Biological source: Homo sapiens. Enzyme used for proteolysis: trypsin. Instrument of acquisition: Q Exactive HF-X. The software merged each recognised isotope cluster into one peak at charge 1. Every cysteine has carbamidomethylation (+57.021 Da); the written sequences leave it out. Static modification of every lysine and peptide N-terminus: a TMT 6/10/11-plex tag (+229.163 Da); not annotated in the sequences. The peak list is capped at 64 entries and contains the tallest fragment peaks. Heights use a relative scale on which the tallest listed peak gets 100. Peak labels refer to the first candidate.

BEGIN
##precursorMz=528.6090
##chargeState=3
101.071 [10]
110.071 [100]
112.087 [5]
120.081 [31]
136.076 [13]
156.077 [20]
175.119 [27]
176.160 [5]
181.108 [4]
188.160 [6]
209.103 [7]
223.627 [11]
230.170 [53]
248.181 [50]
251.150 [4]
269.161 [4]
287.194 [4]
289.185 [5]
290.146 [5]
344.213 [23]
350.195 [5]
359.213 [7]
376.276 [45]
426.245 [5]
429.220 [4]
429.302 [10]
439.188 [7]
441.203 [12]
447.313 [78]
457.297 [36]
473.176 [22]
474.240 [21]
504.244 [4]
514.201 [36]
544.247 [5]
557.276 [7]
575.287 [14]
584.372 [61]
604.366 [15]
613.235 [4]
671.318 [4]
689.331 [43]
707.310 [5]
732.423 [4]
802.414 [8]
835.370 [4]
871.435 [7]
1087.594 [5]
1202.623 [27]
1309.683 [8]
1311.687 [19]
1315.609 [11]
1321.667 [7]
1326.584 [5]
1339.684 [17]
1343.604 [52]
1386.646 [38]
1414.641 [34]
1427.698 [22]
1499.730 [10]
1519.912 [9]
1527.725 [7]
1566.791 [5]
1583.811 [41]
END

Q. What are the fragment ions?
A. 175.119: y1+ +R; 290.146: y2+ +D; 223.627: y3++ +R; 344.213: b1+ +N; 457.297: b2+ +L; 604.366: b3+ +F; 732.423: b4+ +Q; 429.220: y3-NH3+; 544.247: y4-NH3+; 707.310: y5-NH3+; 835.370: y6-NH3+; 429.302: a2+; 1583.811: prec+; 101.071: Q immonium; 112.087: R-NH3 immonium; 120.081: F immonium; 136.076: Y immonium; 230.170: whole tag

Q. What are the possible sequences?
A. NLFQQYDRDR [99%]

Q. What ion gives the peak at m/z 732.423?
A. For m/z 732.423, the assignment is b4+: the first 4 residues (NLFQ), charge 1+.

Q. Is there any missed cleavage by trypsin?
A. 1; cleavage was missed after R8.